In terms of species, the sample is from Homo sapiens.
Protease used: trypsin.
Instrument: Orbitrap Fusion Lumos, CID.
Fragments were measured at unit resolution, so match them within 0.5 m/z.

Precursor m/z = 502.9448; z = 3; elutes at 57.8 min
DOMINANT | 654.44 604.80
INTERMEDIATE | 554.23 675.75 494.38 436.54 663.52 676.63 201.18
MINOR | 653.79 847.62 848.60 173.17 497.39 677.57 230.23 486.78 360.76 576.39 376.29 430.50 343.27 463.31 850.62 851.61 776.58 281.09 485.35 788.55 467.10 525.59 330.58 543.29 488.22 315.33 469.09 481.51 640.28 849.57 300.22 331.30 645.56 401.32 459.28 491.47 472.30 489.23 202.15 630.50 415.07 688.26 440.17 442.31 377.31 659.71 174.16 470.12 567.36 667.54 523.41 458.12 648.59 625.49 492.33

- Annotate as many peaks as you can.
  376.29 (y1), 554.23 (y7(2+)), 604.80 (y8(2+)), 653.79 (y9(2+)), 436.54 (y9(3+)), 201.18 (b2), 300.22 (b3), 401.32 (b4), 847.62 (b8), 173.17 (a2), 377.31 (y1+i)

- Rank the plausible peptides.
  TVVTGIEM[Oxidation]FHK[TMT6plex]
Estimated confidence: 98%